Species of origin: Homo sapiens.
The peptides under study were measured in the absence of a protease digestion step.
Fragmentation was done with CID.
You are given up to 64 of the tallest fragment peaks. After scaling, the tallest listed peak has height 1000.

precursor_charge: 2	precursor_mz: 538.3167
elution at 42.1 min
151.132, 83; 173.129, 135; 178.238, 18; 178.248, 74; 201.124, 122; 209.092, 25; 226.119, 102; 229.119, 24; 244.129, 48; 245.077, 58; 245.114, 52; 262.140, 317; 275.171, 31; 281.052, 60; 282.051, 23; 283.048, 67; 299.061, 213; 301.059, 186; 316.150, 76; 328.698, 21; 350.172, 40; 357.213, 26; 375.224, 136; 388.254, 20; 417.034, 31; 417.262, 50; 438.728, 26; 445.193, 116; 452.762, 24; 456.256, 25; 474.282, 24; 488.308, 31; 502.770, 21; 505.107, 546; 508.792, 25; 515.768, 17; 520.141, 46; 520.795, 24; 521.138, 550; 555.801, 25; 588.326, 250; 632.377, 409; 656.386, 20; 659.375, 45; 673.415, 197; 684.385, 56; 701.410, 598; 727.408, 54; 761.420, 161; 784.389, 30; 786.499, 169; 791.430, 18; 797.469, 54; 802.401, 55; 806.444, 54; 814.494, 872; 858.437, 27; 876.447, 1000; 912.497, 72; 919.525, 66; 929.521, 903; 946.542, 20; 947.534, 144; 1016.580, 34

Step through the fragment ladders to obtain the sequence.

The precursor sits at m/z 538.3167 with charge 2+, so the neutral mass is 1074.619 Da.

From the C-terminus, the y series, with water plus one proton (19.018) as its origin:
y2 262.140: +243.122 = a mass that would fit D + K, or R + S
y3 375.224: +113.084 = L/I
y4 488.308: +113.084 = L/I
y6 659.375: +171.067 = a mass that would fit G + N
y7 806.444: +147.069 = F
y8 919.525: +113.081 = L/I
Interval from the last y ion to the full peptide (MH+): 156.10 = R

b ions, from the N-terminus, starting at a proton (1.007):
b 417.262: +416.255 = a gap of unknown composition
b 474.282: +57.020 = G
b 588.326: +114.044 = N
b 701.410: +113.084 = L/I
b 814.494: +113.084 = L/I
b 929.521: +115.027 = D
Going from the last b ion to the whole peptide (MH+ minus water): 128.09 = K

Sequence matched: RLFGNILDK (theoretical mass 1074.619 Da). The masses do not tell L from I, so that choice is not read from the ladders.

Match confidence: 0.99
Matched peaks: {"b8": 929.521, "b7": 814.494, "b6": 701.410, "y2": 262.140, "b5": 588.326, "a6": 673.415, "a7": 786.499, "y3": 375.224, "int(LD-CO)": 201.124, "b8-NH3": 912.497, "y8": 919.525, "b6-NH3": 684.385, "b7-NH3": 797.469, "y7": 806.444, "y2-NH3": 245.114, "b3": 417.262, "y2-H2O": 244.129, "y6": 659.375, "y4": 488.308, "y3-H2O": 357.213, "b8-H2O^2": 456.256, "b4": 474.282, "int(LD)": 229.119}